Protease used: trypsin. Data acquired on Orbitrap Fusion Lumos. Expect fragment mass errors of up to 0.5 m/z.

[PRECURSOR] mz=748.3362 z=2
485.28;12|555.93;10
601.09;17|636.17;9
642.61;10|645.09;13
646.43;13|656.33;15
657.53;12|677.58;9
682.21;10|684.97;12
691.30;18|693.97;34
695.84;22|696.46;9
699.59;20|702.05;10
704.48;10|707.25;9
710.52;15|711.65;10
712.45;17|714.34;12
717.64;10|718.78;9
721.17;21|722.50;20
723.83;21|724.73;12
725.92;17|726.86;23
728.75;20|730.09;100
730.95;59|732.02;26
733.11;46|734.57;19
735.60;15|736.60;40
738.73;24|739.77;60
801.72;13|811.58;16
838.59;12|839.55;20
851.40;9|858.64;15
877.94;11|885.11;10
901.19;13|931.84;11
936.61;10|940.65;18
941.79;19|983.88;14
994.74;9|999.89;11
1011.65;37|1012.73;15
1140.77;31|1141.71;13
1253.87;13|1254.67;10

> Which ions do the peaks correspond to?
710.52 is y5 | 839.55 is y6 | 940.65 is y7 | 1011.65 is y8 | 1140.77 is y9 | 1253.87 is y10 | 485.28 is b4 | 739.77 is p-H2O++ | 1012.73 is y8 isotope | 1141.71 is y9 isotope

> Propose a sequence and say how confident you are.
* NQLEATEQDYER (confident, 99%)